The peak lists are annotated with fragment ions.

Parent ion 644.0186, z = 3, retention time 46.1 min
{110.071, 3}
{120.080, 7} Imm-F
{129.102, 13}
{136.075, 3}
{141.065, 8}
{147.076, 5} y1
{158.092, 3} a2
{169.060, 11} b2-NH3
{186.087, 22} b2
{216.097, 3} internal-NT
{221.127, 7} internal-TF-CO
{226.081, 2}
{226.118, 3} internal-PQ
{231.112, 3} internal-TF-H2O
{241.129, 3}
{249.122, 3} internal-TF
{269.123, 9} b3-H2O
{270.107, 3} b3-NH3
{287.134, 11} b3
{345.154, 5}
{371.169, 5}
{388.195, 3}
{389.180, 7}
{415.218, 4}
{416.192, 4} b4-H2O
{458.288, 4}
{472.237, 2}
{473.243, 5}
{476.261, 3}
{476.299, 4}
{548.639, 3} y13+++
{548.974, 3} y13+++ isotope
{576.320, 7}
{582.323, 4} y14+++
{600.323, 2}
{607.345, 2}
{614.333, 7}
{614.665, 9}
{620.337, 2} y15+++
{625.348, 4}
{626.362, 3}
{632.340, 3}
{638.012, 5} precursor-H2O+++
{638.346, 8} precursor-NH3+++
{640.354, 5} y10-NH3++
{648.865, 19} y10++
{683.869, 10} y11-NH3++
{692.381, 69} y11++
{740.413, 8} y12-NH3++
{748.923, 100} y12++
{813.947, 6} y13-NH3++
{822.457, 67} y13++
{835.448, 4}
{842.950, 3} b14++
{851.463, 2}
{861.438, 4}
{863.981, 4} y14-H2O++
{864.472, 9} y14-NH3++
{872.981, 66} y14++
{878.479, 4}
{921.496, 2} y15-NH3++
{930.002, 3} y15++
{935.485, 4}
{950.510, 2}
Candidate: ANTFISPQQRWRAKVQ
Confidence in the match: almost certain, 99%
Modifications: none; Chemical formula: C86H136N28O23; Precursor mass error: +0.3 ppm; Explained intensity: 79%; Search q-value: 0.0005; From protein: Matrix Gla protein (MGP, P08493); Residues: 40-55; Species: Homo sapiens; Precursor neutral mass: 1929.034 Da; Order taken from the database: P7-K14

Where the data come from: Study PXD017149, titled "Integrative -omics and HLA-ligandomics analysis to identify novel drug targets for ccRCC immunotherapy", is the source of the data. Source organism: Homo sapiens. The sample: material: tumor tissue; clinical group: clear cell renal cell carcinoma; extract: HLA class II peptides (Tü39 and L243 immunoprecipitation). Digestion enzyme: none used. The instrument was LTQ Orbitrap, and the fragmentation method was HCD.